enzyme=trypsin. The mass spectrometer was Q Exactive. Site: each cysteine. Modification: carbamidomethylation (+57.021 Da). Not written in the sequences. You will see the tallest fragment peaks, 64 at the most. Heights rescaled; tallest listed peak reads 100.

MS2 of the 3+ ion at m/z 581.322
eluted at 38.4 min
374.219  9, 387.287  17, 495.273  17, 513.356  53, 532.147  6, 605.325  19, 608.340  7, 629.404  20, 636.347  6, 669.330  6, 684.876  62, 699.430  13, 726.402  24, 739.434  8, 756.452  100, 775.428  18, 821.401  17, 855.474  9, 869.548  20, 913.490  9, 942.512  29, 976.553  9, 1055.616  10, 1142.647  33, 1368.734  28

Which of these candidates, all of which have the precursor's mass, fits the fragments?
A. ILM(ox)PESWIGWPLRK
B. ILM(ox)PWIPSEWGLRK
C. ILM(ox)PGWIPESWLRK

ILM(ox)PESWIGWPLRK, choice A.

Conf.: 0.99
Peaks accounted for: 513.356 is y4; 699.430 is y5; 756.452 is y6; 1055.616 is y8; 1142.647 is y9; 636.347 is y10^2; 1368.734 is y11; 684.876 is y11^2; 669.330 is b6-H2O